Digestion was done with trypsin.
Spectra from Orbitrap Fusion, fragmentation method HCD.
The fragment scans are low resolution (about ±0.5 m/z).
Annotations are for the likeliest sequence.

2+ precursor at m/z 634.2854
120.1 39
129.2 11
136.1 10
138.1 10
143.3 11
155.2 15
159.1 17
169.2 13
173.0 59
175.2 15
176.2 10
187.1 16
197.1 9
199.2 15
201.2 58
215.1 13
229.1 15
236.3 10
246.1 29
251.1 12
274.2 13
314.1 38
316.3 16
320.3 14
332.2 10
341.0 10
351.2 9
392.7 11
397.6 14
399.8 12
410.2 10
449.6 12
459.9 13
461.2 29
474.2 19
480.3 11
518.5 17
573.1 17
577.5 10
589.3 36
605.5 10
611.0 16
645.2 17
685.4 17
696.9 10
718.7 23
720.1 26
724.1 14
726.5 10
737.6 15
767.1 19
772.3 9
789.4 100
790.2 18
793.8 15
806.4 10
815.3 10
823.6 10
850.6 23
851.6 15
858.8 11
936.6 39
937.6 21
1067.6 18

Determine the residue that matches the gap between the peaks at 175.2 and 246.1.
The residue mass of alanine (A) is 71.0, which matches the gap of 70.9.

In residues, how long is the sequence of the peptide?
Residues: 11.

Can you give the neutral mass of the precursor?
M = (m/z − 1.00728) × 2 = 1266.556 Da.

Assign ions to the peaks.
y1 +R 175.2, y2 +A 246.1, y4 +LD 474.2, y5 +D 589.3, y7 +AE 789.4, y8 +F 936.6, y9 +M 1067.6, b2 +EA 201.2, b3 +M 332.2, y2-NH3 229.1, b3-H2O 314.1, b4-H2O 461.2, a2 173.0, imm(F) 120.1, y7 13C 790.2, y8 13C 937.6

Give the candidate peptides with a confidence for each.
EAMFAEDLDAR, probability 99%

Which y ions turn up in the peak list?
y1, y2, y4, y5, y7, y8 and y9.

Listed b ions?
b2 and b3.